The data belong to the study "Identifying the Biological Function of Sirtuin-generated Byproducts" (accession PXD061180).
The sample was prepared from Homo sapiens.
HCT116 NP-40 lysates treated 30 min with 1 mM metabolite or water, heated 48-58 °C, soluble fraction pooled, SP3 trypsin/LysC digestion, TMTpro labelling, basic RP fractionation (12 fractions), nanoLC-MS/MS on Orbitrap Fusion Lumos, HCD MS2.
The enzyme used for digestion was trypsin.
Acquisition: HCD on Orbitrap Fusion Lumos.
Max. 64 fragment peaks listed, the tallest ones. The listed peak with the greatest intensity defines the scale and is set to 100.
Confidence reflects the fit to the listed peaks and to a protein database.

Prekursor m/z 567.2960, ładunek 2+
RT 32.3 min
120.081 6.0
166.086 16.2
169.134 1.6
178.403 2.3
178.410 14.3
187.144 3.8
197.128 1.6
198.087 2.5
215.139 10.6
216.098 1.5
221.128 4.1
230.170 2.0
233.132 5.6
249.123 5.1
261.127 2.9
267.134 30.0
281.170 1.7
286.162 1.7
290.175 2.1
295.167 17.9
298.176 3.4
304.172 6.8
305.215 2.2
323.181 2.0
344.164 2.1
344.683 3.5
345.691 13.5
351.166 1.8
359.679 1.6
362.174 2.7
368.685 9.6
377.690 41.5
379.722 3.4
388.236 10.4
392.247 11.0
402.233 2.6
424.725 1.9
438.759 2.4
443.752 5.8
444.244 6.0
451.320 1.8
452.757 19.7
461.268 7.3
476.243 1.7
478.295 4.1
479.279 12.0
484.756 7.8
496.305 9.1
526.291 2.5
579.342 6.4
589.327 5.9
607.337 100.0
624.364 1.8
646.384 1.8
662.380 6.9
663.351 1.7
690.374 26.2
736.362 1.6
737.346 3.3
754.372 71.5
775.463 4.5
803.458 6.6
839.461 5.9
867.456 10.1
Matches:
1) [+304.2071]-SSQM[+15.9949]ITF [very strong, 99%]
PTMs: a TMTpro tag on the N-terminus and oxidation on M4 | Elemental formula: C43[13C]7H81N9[15N]2O16S | Share of listed intensity explained: 61% | Cleavages seen: 6 of 6 | Source protein: Phosphopentomutase (PGM2, Q96G03) | Measured neutral mass: 1132.577 Da | Specificity: one end was not made by the enzyme | Order taken from the database: none
Annotation:
120.081 6.0 "immonium F"
166.086 16.2 "y1"
169.134 1.6 "n/a"
178.403 2.3 "n/a"
178.410 14.3 "n/a"
187.144 3.8 "internal IT-CO"
197.128 1.6 "internal IT-H2O"
198.087 2.5 "internal SQ-H2O"
215.139 10.6 "internal IT"
216.098 1.5 "internal SQ"
221.128 4.1 "n/a"
230.170 2.0 "n/a"
233.132 5.6 "internal M[+15.9949]I-CO"
249.123 5.1 "y2-H2O"
261.127 2.9 "internal M[+15.9949]I"
267.134 30.0 "y2"
281.170 1.7 "n/a"
286.162 1.7 "n/a"
290.175 2.1 "n/a"
295.167 17.9 "n/a"
298.176 3.4 "n/a"
304.172 6.8 "n/a"
305.215 2.2 "cleaved tag"
323.181 2.0 "n/a"
344.164 2.1 "internal M[+15.9949]IT-H2O"
344.683 3.5 "n/a"
345.691 13.5 "n/a"
351.166 1.8 "n/a"
359.679 1.6 "n/a"
362.174 2.7 "internal M[+15.9949]IT"
368.685 9.6 "n/a"
377.690 41.5 "n/a"
379.722 3.4 "n/a"
388.236 10.4 "n/a"
392.247 11.0 "b1"
402.233 2.6 "n/a"
424.725 1.9 "n/a"
438.759 2.4 "n/a"
443.752 5.8 "n/a"
444.244 6.0 "n/a"
451.320 1.8 "n/a"
452.757 19.7 "n/a"
461.268 7.3 "b2-H2O"
476.243 1.7 "n/a"
478.295 4.1 "n/a"
479.279 12.0 "b2"
484.756 7.8 "n/a"
496.305 9.1 "n/a"
526.291 2.5 "n/a"
579.342 6.4 "a3"
589.327 5.9 "b3-H2O"
607.337 100.0 "b3"
624.364 1.8 "n/a"
646.384 1.8 "n/a"
662.380 6.9 "n/a"
663.351 1.7 "n/a"
690.374 26.2 "b4-CH4SO"
736.362 1.6 "b4-H2O"
737.346 3.3 "b4-NH3"
754.372 71.5 "b4"
775.463 4.5 "n/a"
803.458 6.6 "b5-CH4SO"
839.461 5.9 "a5"
867.456 10.1 "b5"